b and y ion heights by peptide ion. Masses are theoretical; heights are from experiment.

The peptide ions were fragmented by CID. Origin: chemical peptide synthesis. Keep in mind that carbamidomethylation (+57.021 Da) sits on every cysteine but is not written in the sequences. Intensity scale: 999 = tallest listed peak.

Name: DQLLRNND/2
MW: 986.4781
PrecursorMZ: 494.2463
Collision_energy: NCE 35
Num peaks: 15
244.093 950 b(2)
248.088 49 y(2)
357.177 585 b(3)
362.131 146 y(3)
370.706 73 b(6) 2+
372.704 49 y(6) 2+
427.728 682 b(7) 2+
436.733 390 y(7) 2+
470.261 560 b(4)
518.232 731 y(4)
626.362 244 b(5)
631.316 901 y(5)
740.405 171 b(6)
744.400 999 y(6)
854.448 49 b(7)

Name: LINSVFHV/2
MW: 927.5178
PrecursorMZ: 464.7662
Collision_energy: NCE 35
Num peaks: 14
227.175 340 b(2)
255.145 30 y(2)
341.218 70 b(3)
351.682 30 y(6) 2+
402.214 200 y(3)
406.227 260 b(7) 2+
408.224 30 y(7) 2+
428.250 80 b(4)
501.282 100 y(4)
527.319 80 b(5)
588.314 150 y(5)
702.357 999 y(6)
811.446 40 b(7)
815.441 50 y(7)

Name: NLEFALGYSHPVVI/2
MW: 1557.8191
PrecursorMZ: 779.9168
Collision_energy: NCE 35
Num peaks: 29
228.134 30 b(2)
231.170 40 y(2)
357.177 120 b(3)
427.292 200 y(4)
504.245 120 b(4)
528.298 30 y(10) 2+
564.350 200 y(5)
566.775 60 b(10) 2+
575.282 230 b(5)
601.832 130 y(11) 2+
615.301 70 b(11) 2+
651.382 350 y(6)
664.835 220 b(12) 2+
666.353 90 y(12) 2+
688.366 490 b(6)
714.370 999 b(13) 2+
722.895 230 y(13) 2+
745.388 230 b(7)
814.446 320 y(7)
871.467 739 y(8)
908.451 210 b(8)
984.551 330 y(9)
995.483 200 b(9)
1055.588 220 y(10)
1132.542 350 b(10)
1202.657 250 y(11)
1328.663 200 b(12)
1331.699 150 y(12)
1427.732 30 b(13)

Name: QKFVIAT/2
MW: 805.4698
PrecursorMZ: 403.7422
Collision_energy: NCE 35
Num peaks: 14
120.066 420 y(1)
191.103 639 y(2)
252.152 10 b(4) 2+
257.161 120 b(2)
304.187 210 y(3)
308.694 30 b(5) 2+
339.713 130 y(6) 2+
344.213 519 b(6) 2+
403.255 20 y(4)
503.298 180 b(4)
550.324 240 y(5)
616.382 559 b(5)
678.419 80 y(6)
687.419 999 b(6)

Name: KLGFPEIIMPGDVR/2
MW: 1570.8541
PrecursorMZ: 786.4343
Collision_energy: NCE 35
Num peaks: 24
242.186 10 b(2)
274.187 440 y(2)
389.214 10 y(3)
393.231 10 b(7) 2+
446.276 170 b(4)
515.273 10 y(9) 2+
543.289 210 y(5)
563.800 100 y(10) 2+
592.331 20 b(11) 2+
637.334 50 y(11) 2+
649.844 20 b(12) 2+
672.372 90 b(6)
674.329 200 y(6)
699.378 30 b(13) 2+
722.387 120 y(13) 2+
898.540 130 b(8)
900.497 100 y(8)
1029.540 220 y(9)
1126.593 999 y(10)
1273.661 40 y(11)
1298.681 869 b(12)
1330.682 140 y(12)
1397.750 40 b(13)
1443.766 40 y(13)

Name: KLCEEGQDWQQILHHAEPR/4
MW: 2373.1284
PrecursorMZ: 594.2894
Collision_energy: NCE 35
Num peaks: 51
175.119 10 y(1)
242.186 70 b(2)
249.461 40 y(6) 3+
272.172 460 y(2)
305.159 90 y(5) 2+
324.851 10 y(8) 3+
330.655 20 b(5) 2+
359.165 30 b(6) 2+
367.537 40 y(9) 3+
373.688 170 y(6) 2+
401.214 70 y(3)
402.217 130 b(3)
410.223 50 y(10) 3+
430.230 240 y(7) 2+
472.251 470 y(4)
480.708 90 b(8) 2+
486.772 360 y(8) 2+
510.592 210 y(12) 3+
531.260 150 b(4)
550.802 999 y(9) 2+
553.278 70 y(13) 3+
572.285 230 y(14) 3+
573.748 130 b(9) 2+
589.282 20 b(14) 3+
609.310 180 y(5)
614.831 699 y(10) 2+
634.969 40 b(15) 3+
637.777 100 b(10) 2+
658.314 60 y(16) 3+
660.302 280 b(5)
701.806 569 b(11) 2+
707.871 639 y(11) 2+
711.657 160 y(17) 3+
717.324 150 b(6)
734.013 150 b(18) 3+
746.369 110 y(6)
749.352 370 y(18) 3+
758.348 40 b(12) 2+
765.384 939 y(12) 2+
814.891 20 b(13) 2+
829.413 60 y(13) 2+
845.382 180 b(7)
857.924 50 y(14) 2+
859.453 60 y(7)
922.445 30 y(15) 2+
951.949 10 b(15) 2+
960.409 480 b(8)
972.537 20 y(8)
986.967 110 y(16) 2+
1146.488 70 b(9)
1274.547 40 b(10)

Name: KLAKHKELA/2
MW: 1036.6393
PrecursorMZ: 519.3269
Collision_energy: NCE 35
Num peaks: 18
203.139 40 y(2)
242.186 20 b(2)
313.223 40 b(3)
332.182 10 y(3)
353.740 60 b(6) 2+
398.737 40 y(7) 2+
418.261 140 b(7) 2+
441.318 290 b(4)
455.279 190 y(8) 2+
460.277 160 y(4)
474.803 999 b(8) 2+
578.377 50 b(5)
597.336 250 y(5)
706.472 120 b(6)
725.430 80 y(6)
796.468 260 y(7)
835.515 70 b(7)
909.552 190 y(8)

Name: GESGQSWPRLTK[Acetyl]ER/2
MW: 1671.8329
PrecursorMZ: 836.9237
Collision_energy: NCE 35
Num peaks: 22
471.280 40 y(7) 2+
474.267 30 y(3)
493.228 10 b(9) 2+
546.215 10 b(6)
549.770 30 b(10) 2+
564.320 50 y(8) 2+
575.315 60 y(4)
607.836 20 y(9) 2+
671.865 20 y(10) 2+
685.347 10 b(12) 2+
688.399 70 y(5)
700.376 20 y(11) 2+
732.295 20 b(7)
743.892 999 y(12) 2+
808.413 90 y(13) 2+
829.348 20 b(8)
941.553 30 y(7)
985.449 40 b(9)
1098.533 30 b(10)
1199.580 30 b(11)
1369.686 30 b(12)
1498.729 180 b(13)

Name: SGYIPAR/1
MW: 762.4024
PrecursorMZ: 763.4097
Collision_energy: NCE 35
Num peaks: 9
246.156 31 y(2)
308.124 749 b(3)
343.209 999 y(3)
421.208 125 b(4)
456.293 219 y(4)
518.261 94 b(5)
589.298 94 b(6)
619.356 156 y(5)
676.378 156 y(6)